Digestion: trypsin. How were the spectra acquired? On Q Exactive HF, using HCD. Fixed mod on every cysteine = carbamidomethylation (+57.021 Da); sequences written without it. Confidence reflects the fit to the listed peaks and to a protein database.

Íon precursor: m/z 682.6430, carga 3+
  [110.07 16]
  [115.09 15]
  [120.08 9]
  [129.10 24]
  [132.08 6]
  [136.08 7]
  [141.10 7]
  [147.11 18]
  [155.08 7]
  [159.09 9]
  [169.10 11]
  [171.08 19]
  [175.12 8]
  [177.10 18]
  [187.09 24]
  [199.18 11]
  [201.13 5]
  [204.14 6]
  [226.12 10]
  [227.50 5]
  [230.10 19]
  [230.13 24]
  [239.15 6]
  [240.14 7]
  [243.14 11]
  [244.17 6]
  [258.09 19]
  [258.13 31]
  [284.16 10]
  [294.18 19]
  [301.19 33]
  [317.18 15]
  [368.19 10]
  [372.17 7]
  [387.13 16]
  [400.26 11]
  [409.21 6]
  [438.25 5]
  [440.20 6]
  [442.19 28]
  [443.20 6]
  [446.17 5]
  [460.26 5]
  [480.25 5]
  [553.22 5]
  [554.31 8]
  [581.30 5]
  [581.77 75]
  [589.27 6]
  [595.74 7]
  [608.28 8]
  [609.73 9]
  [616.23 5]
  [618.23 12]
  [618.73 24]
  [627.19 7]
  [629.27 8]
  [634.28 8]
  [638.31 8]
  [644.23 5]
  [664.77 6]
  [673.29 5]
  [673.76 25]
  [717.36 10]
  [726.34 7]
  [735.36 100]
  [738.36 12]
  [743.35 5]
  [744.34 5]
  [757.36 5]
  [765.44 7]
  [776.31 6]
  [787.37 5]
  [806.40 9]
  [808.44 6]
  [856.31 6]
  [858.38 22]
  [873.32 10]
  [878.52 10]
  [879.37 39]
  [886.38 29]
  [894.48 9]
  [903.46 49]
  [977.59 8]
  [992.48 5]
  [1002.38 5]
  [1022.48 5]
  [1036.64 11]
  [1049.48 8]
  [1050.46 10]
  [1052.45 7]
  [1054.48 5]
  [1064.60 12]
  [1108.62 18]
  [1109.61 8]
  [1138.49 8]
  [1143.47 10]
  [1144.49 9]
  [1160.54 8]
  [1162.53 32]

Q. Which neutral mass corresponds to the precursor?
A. Neutral mass = 3 × (m/z − 1.00728) = 2044.907 Da.

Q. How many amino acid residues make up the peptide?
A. The peptide is 18 residues long.

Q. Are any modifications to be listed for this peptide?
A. No, nothing to report.

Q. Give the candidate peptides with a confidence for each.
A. AWNKPCEPCPAPGTADFK
Match probability: 0.99

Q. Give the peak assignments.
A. 120.08 is immonium F, 129.10 is y1-H2O, 147.11 is y1, 159.09 is immonium W, 230.13 is a2, 258.13 is b2, 294.18 is y2, 368.19 is y7++, 372.17 is b3, 387.13 is int PCE, 409.21 is y3, 442.19 is int PGTAD, 480.25 is y4, 581.30 is y5, 638.31 is y6, 717.36 is y7-H2O, 735.36 is y7, 806.40 is y8, 886.38 is b7, 903.46 is y9, 1143.47 is b9, 1160.54 is y11

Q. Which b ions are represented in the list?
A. b2, b3, b7 and b9.